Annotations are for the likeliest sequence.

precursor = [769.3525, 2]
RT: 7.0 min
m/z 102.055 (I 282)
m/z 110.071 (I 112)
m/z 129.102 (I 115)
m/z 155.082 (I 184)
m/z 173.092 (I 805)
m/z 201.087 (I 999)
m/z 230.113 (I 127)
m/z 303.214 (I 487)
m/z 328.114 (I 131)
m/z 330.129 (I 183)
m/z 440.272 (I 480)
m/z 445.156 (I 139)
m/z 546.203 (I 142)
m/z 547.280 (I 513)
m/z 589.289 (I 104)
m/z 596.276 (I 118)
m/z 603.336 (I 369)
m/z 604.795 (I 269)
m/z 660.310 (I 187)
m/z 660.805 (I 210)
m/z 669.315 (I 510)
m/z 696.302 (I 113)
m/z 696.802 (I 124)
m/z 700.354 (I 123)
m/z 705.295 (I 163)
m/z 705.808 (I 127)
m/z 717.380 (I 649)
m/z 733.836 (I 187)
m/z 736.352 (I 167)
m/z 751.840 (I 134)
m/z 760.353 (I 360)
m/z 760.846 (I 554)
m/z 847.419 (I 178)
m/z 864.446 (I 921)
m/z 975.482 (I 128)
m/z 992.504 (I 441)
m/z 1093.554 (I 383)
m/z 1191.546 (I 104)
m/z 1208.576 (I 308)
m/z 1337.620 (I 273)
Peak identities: 303.214 [y2] | 440.272 [y3] | 603.336 [y4] | 717.380 [y5] | 864.446 [y6] | 992.504 [y7] | 1093.554 [y8] | 547.280 [y8²⁺] | 1208.576 [y9] | 604.795 [y9²⁺] | 1337.620 [y10] | 669.315 [y10²⁺] | 733.836 [y11²⁺] | 201.087 [b2] | 330.129 [b3] | 445.156 [b4] | 546.203 [b5] | 696.302 [b11²⁺] | 129.102 [y1-H2O] | 700.354 [y5-NH3] | 847.419 [y6-NH3] | 975.482 [y7-NH3] | 1191.546 [y9-NH3] | 596.276 [y9-NH3²⁺] | 660.310 [y10-H2O²⁺] | 660.805 [y10-NH3²⁺] | 173.092 [a2] | 760.353 [precursor-H2O²⁺] | 760.846 [precursor-NH3²⁺] | 230.113 [internal-TQ] | 102.055 [E immonium] | 110.071 [H immonium] | 696.802 [b11²⁺ M+1]
Call: AEEDTQFNYHRK
Confidence: secure
Chemical formula: C66H96N20O23 | Calculated mass: 1536.6957 Da | Precursor mass error: -3.4 ppm | Bonds covered: 11 of 11 | Protein: Structural maintenance of chromosomes protein 1A (SMC1A, Q14683) | Stretches of unproven order: none

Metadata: The biological source of the sample is Homo sapiens. Digestion: trypsin. Acquired with HCD fragmentation.